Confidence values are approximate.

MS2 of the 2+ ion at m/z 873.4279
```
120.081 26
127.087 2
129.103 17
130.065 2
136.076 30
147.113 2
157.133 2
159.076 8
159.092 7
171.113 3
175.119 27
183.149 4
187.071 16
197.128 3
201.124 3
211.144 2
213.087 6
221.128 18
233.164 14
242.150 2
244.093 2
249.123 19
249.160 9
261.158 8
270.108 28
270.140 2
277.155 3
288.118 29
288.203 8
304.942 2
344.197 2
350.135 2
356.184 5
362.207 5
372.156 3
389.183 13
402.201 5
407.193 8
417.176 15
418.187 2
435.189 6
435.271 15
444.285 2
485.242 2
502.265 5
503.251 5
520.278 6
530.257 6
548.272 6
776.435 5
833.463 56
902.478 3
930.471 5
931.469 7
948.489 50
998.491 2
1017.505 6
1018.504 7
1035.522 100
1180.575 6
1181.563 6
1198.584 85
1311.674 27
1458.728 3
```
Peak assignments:
- immonium F, 120.081
- immonium Y, 136.076
- a2, 159.076
- y1, 175.119
- b2, 187.071
- internal-TF-CO, 221.128
- internal-FL-CO, 233.164
- internal-TF, 249.123
- internal-LY-CO, 249.160
- internal-FL, 261.158
- b3-H2O, 270.108
- internal-LY, 277.155
- b3, 288.118
- y2, 288.203
- internal-TFL-H2O, 344.197
- internal-TFL, 362.207
- a4, 407.193
- b4-H2O, 417.176
- b4, 435.189
- y3, 435.271
- a5, 520.278
- b5-H2O, 530.257
- b5, 548.272
- y6, 776.435
- y7, 833.463
- y8-NH3, 931.469
- y8, 948.489
- y9-H2O, 1017.505
- y9-NH3, 1018.504
- y9, 1035.522
- y10-H2O, 1180.575
- y10-NH3, 1181.563
- y10, 1198.584
- y11, 1311.674
- y12, 1458.728
Shortlist:
1. GETFLYSN(deam)GNNIFIR - 0.99
PTMs: deamidation on N8
Monoisotopic mass: 1744.8420 Da
Mass error: -0.5 ppm
Bond coverage: 11 of 14
Protein match: Actin-interacting protein 1 (DPMN_067176, A0A9D4BL51)
Location: 30-44
Neutral mass: 1744.841 Da
Order taken from the database: G1-E2, N10-I12

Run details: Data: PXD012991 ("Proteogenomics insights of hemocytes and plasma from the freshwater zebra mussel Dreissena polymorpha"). Sample organism: Dreissena polymorpha. The proteins had been digested by trypsin. The peptides were measured on Q Exactive.